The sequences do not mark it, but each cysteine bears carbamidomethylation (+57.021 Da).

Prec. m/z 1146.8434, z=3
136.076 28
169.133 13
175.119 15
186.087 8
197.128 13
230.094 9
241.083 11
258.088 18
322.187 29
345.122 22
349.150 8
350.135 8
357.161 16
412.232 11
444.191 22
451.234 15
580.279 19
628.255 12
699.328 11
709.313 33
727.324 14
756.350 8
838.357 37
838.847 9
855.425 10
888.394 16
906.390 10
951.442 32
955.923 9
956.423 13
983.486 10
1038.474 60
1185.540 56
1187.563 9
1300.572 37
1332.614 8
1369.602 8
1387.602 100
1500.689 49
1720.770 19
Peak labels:
mz,ion
175.119,y1+ +R
322.187,y2+ +F
451.234,y3+ +E
580.279,y4+ +E
709.313,y5+ +E
838.357,y6+ +E
951.442,y7+ +L
1038.474,y8+ +S
1185.540,y9+ +F
1300.572,y10+ +D
1387.602,y11+ +S
1500.689,y12+ +L
1720.770,y14+ +GY
197.128,b2+ +VP
357.161,b3+ +C
444.191,b4+ +S
727.324,b6+ +PW
855.425,b7+ +K
983.486,b8+ +Q
888.394,b15++
1369.602,y11-H2O+
169.133,a2+
699.328,a6+
186.087,int GQ
345.122,int PCS
349.150,int QYG
350.135,int EGY
412.232,int PWK
628.255,int PCSPW
756.350,int PCSPWK
136.076,immonium Y
Possible sequences:
1. VPCSPWKQYGQEEEGYLSDFSLEEEEFR [near certain, 99%]
Modifications: only the fixed ones; Calculated mass: 3437.5034 Da; Precursor mass error: +1.4 ppm; Bond coverage: 20 of 27; Residues whose order the peaks leave open: V1-P2, P5-W6, Y9-E14

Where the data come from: Conditions of this sample: run type: standard. How were the ions fragmented? By HCD. These are synthetic peptides, not a digest.